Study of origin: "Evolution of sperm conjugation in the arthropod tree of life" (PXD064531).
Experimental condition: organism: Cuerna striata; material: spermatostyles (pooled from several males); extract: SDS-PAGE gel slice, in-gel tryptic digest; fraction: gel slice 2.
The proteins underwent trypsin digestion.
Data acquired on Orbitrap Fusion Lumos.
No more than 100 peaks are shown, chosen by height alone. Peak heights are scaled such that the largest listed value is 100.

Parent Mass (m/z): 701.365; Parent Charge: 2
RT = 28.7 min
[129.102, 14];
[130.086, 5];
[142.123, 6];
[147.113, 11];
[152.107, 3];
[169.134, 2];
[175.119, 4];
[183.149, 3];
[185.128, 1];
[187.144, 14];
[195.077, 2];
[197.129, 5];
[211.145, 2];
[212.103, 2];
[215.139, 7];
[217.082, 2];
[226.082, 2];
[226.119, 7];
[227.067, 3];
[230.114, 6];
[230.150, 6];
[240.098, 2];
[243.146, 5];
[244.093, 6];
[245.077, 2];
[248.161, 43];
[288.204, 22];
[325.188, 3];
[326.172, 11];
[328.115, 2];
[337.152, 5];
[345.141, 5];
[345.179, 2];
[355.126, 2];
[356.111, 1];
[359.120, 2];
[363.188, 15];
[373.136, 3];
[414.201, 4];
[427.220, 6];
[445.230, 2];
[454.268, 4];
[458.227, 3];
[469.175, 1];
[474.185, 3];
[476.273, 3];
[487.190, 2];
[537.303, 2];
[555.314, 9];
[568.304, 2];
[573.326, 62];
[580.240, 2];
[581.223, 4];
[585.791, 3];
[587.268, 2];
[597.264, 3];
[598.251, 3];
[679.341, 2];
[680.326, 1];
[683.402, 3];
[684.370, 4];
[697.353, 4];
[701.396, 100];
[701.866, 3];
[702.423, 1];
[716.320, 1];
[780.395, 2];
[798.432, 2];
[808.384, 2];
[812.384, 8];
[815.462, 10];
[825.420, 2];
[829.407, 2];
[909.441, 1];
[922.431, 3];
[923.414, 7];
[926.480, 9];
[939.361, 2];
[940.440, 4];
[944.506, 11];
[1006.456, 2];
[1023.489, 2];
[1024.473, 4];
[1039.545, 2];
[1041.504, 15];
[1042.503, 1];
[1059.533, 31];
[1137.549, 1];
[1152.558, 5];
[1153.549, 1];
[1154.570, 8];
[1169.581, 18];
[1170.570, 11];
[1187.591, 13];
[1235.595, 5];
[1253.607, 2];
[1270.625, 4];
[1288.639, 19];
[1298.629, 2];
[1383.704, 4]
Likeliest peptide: LTQDENKPIDTK - 99%
Elemental formula: C59H100N16O23; Explained intensity: 58%; Backbone bonds with an ion: 10 of 11; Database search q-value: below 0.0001; Order not shown by the fragments: N6-K7
Annotation: 147.113 is y1 +K, 248.161 is y2 +T, 363.188 is y3 +D, 476.273 is y4 +I, 573.326 is y5 +P, 815.462 is y7 +NK, 944.506 is y8 +E, 1059.533 is y9 +D, 1187.591 is y10 +Q, 1288.639 is y11 +T, 215.139 is b2 +LT, 458.227 is b4 +QD, 587.268 is b5 +E, 829.407 is b7 +NK, 1039.545 is b9 +PI, 1154.570 is b10 +D, 129.102 is y1-18, 130.086 is y1-17, 230.150 is y2-18, 345.179 is y3-18, 555.314 is y5-18, 798.432 is y7-17, 1169.581 is y10-18, 585.791 is y10-17(2+), 1270.625 is y11-18, 197.129 is b2-18, 325.188 is b3-18, 326.172 is b3-17, 812.384 is b7-17, 1137.549 is b10-17, 187.144 is a2, 183.149 is internal PI-28, 211.145 is internal PI, 212.103 is internal TQ-18, 217.082 is internal DT, 227.067 is internal DE-18, 230.114 is internal TQ, 243.146 is internal NK, 244.093 is internal QD, 245.077 is internal DE, 345.141 is internal TQD, 355.126 is internal QDE-18, 359.120 is internal DEN, 373.136 is internal QDE, 427.220 is internal PIDT, 454.268 is internal KPID, 474.185 is internal TQDE